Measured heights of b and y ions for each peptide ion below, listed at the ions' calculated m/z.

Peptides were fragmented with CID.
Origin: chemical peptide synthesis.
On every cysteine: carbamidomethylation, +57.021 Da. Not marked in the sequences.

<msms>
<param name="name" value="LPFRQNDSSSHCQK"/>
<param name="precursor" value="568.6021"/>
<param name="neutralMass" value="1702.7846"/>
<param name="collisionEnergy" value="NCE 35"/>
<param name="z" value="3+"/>
<moz>211.14 257.66 275.17 286.63 321.69 330.15 358.21 373.67 378.71 417.18 435.20 436.22 474.70 479.74 514.31 523.26 572.26 635.30 642.37 659.29 673.80 715.32 746.33 747.33 756.42 779.35 795.86 833.36 871.44 948.38 958.47</moz>
<height>2 5 5 10 5 7 2 12 7 68 20 29 10 10 15 12 5 10 5 22 7 12 24 51 5 32 100 17 32 5 2</height>
<assignment>"b2" "b4++" "y2" "y4++" "b5++" "y5++" "b3" "y6++" "b6++" "y7++" "y3" "b7++" "y8++" "b8++" "b4" "b9++" "y4" "b11++" "b5" "y5" "y11++" "b12++" "y6" "y12++" "b6" "b13++" "y13++" "y7" "b7" "y8" "b8"</assignment>
</msms>

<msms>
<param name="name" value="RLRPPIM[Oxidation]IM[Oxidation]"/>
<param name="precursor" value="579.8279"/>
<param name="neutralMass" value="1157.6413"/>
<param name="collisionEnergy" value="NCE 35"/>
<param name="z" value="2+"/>
<moz>279.14 367.25 426.17 440.76 497.30 501.78 523.35 539.26 733.36 993.60 1002.55</moz>
<height>5 3 26 11 16 3 8 100 29 3 3</height>
<assignment>"y2" "b6++" "y3" "b7++" "b8++" "y8++" "b4" "y4" "y6" "b8" "y8"</assignment>
</msms>

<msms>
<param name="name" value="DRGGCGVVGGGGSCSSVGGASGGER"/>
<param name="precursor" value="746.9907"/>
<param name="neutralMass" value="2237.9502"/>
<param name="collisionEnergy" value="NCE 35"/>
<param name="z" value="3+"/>
<moz>253.12 272.14 273.61 288.64 302.12 304.16 329.16 351.65 361.18 386.18 395.20 401.19 418.20 429.70 438.71 458.21 482.23 486.72 505.24 515.23 546.21 558.75 562.24 576.27 603.23 605.76 633.30 634.27 638.76 662.78 682.28 690.32 691.29 702.30 719.80 725.79 769.34 775.33 789.38 801.37 803.84 832.35 847.38 858.39 867.87 876.42 911.38 915.41 927.40 939.89 955.91 963.45 968.41 972.43 984.42 1029.45 1032.93 1116.49 1123.48 1267.53 1438.60</moz>
<height>1 7 1 4 4 4 3 1 4 5 1 12 13 4 1 7 3 4 25 3 9 11 3 9 5 3 25 14 18 5 49 100 42 47 24 18 21 34 12 20 22 4 11 12 29 14 12 3 4 5 3 13 7 3 5 7 12 5 5 1 3</height>
<assignment>"y5++" "b2" "b5++" "y6++" "b6++" "y2" "b3" "b7++" "y3" "b4" "y9++" "b8++" "y4" "b9++" "y10++" "b10++" "y11++" "b11++" "y5" "b12++" "b5" "b13++" "y12++" "y6" "b6" "y13++" "y7" "y14++" "b14++" "y15++" "b15++" "y8" "y16++" "b7" "y17++" "b16++" "y18++" "b17++" "y9" "b8" "b18++" "b19++" "y20++" "b9" "b20++" "y10" "b21++" "b10" "y21++" "b22++" "y22++" "y11" "b23++" "b11" "y23++" "b12" "b24++" "b13" "y12" "y14" "y17"</assignment>
</msms>

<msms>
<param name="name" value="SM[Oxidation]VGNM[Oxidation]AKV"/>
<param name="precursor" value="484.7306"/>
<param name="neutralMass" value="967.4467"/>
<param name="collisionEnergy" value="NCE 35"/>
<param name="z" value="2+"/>
<moz>235.07 246.18 317.22 318.16 334.14 367.70 391.16 426.19 441.21 464.25 505.21 578.30 635.32 652.24 723.28 734.39 851.38</moz>
<height>41 10 5 1 26 2 3 33 4 4 3 6 66 7 34 100 4</height>
<assignment>"b2" "y2" "y3" "y6++" "b3" "y7++" "b4" "b8++" "y8++" "y4" "b5" "y5" "y6" "b6" "b7" "y7" "b8"</assignment>
</msms>

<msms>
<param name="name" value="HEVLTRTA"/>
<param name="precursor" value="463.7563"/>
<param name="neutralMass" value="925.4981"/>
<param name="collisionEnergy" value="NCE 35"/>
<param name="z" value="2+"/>
<moz>267.11 347.20 366.18 368.71 419.23 448.25 479.26 561.34 660.40 736.41 789.45</moz>
<height>61 3 16 11 10 16 7 34 100 2 35</height>
<assignment>"b2" "y3" "b3" "b6++" "b7++" "y4" "b4" "y5" "y6" "b6" "y7"</assignment>
</msms>

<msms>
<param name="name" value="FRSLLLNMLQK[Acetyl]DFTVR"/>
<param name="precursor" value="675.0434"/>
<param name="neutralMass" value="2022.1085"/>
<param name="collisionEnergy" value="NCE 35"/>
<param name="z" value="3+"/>
<moz>274.19 304.18 365.73 375.24 391.21 404.22 422.76 468.25 488.28 504.29 522.30 524.79 544.82 590.31 608.85 617.38 637.33 647.33 693.90 703.88 730.46 751.41 760.42 807.44 816.96 824.95 844.50 860.48 875.47 925.01 935.49 938.53 975.54 1048.58 1088.63 1179.62 1216.69 1293.66</moz>
<height>8 5 2 27 2 7 8 14 29 10 39 14 29 22 42 16 82 100 33 7 16 28 6 57 16 33 16 3 39 27 74 7 24 19 14 3 4 2</height>
<assignment>"y2" "b2" "b6++" "y3" "b3" "y6++" "b7++" "y7++" "b8++" "b4" "y4" "y8++" "b9++" "y9++" "b10++" "b5" "y5" "y10++" "b11++" "y11++" "b6" "b12++" "y12++" "y6" "y13++" "b13++" "b7" "y14++" "b14++" "b15++" "y7" "y15++" "b8" "y8" "b9" "y9" "b10" "y10"</assignment>
</msms>